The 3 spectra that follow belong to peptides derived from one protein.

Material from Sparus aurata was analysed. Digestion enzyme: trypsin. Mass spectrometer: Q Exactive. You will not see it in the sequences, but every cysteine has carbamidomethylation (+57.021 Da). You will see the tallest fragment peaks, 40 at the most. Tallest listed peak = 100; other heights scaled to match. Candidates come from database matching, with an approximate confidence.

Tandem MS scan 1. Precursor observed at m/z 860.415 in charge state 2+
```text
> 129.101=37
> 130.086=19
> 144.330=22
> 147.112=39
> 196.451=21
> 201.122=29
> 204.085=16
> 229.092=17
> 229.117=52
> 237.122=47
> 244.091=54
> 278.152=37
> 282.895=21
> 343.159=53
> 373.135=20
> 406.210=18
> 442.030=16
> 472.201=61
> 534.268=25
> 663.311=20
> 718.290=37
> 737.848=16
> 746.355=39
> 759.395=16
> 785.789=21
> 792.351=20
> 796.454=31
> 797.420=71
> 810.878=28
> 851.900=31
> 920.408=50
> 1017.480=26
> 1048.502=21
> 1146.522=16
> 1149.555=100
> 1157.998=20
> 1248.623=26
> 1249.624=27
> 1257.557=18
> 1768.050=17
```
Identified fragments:
147.11	y1 +K
278.15	y2 +M
406.21	y3 +Q
534.27	y4 +Q
663.31	y5 +E
792.35	y6 +E
920.41	y7 +Q
1048.50	y8 +K
1149.56	y9 +T
1248.62	y10 +V
746.36	y12++ +NE
810.88	y13++ +E
229.12	b2 +VE
343.16	b3 +N
472.20	b4 +E
129.10	y1-H2O
130.09	y1-NH3
737.85	y12-NH3++
201.12	a2
851.90	precursor-NH3++
244.09	int EN
373.14	int ENE
1249.62	y10 isotope
Interpretation: VENEVTKQEEQQMK (high, 99%)

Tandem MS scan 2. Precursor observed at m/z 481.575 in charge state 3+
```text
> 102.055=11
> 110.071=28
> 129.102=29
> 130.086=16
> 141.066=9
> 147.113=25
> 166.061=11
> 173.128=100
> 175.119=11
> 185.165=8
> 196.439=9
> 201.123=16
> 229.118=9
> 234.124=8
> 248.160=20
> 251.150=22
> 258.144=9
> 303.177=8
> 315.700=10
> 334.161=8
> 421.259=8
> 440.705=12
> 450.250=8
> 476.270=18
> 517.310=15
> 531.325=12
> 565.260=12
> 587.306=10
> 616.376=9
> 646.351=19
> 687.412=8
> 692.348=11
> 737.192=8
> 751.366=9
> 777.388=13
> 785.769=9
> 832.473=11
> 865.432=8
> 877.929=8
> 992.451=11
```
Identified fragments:
147.11	y1 +K
248.16	y2 +T
476.27	y4 +DI
692.35	y6 +SE
992.45	y9 +GDQ
565.26	y10++ +H
201.12	b2 +SI
751.37	b7
129.10	y1-H2O
130.09	y1-NH3
587.31	y5-H2O
173.13	a2
229.12	int DI
251.15	int IH
102.06	imm E
110.07	imm H
Interpretation: SIIHGDQSEDITK (high, 99%)

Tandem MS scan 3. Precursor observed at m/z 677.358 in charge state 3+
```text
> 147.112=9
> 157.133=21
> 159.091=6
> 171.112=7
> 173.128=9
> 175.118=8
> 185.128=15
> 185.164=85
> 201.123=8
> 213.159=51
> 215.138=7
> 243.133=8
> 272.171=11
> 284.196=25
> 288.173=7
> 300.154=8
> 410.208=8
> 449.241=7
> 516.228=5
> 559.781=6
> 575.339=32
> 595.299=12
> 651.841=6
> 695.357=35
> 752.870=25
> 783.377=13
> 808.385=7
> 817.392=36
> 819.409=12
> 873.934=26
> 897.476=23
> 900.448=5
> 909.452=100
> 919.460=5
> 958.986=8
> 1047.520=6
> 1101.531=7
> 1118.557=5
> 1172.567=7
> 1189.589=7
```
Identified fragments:
175.12	y1 +R
272.17	y2 +P
575.34	y4 +FR
288.17	y4++
819.41	y6 +ED
410.21	y6++
1047.52	y8 +LD
1118.56	y9 +A
559.78	y9++
1189.59	y10 +A
595.30	y10++
651.84	y11++ +I
695.36	y12++ +S
752.87	y13++ +D
817.39	y14++ +E
873.93	y15++ +L
909.45	y16++ +A
958.99	y17++ +V
213.16	b2 +LV
284.20	b3 +A
1101.53	y9-NH3
1172.57	y10-NH3
808.39	y14-H2O++
900.45	y16-H2O++
919.46	b17-H2O++
185.16	a2
157.13	int AL-CO
171.11	int VA
173.13	int SI-CO
185.13	int AL
201.12	int SI
215.14	int LE-CO
243.13	int LE
300.15	int ALD
Interpretation: LVALEDSIAALDEDFRPR (high, 99%)

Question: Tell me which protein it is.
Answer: Crystallin beta-gamma domain containing 1a (crybg1a, A0A671W128).